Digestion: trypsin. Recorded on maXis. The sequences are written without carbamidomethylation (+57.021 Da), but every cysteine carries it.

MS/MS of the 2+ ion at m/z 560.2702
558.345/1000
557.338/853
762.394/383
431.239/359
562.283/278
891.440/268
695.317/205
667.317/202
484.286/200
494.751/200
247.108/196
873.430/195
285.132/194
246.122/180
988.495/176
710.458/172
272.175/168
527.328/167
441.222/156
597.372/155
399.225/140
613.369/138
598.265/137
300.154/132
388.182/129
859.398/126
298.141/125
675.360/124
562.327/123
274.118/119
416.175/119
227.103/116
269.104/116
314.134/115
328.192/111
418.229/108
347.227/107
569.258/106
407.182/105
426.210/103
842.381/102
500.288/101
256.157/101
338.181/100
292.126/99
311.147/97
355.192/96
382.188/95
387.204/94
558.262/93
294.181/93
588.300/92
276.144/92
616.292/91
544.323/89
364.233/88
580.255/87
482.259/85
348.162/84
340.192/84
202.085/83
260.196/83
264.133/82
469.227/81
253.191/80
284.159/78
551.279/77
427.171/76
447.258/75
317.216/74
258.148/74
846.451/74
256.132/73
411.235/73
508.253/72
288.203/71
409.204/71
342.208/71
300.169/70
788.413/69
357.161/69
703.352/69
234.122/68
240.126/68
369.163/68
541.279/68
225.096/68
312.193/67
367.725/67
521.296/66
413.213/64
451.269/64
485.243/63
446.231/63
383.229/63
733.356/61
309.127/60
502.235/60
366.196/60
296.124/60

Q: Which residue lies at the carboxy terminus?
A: Lysine, K.

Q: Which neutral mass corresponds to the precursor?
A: First m/z − 1.00728, then × 2: 1118.526 Da.

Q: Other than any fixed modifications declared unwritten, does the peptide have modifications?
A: No, there is none to report.

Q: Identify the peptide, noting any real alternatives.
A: MPESLMHFK
ID confidence: firm

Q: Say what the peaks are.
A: 294.181 [y2]; 338.181 [y5++]; 427.171 [b4-H2O]; 431.239 [y3]; 446.231 [y7++]; 494.751 [y8++]; 558.262 [b5]; 562.283 [y4]; 675.360 [y5]; 762.394 [y6]; 873.430 [y7-H2O]; 891.440 [y7]; 988.495 [y8]

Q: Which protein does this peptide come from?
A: Elongator complex protein 1 (ELP1, Q9FNA4), residues 926 to 934; it is shared, with other genes numbering 4.

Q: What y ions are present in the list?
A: y2, y3, y4, y5, y6, y7 and y8.

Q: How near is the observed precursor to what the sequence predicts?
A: Calculated m/z: 560.2699; error: +0.5 ppm.

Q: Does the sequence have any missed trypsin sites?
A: Missed sites: 0.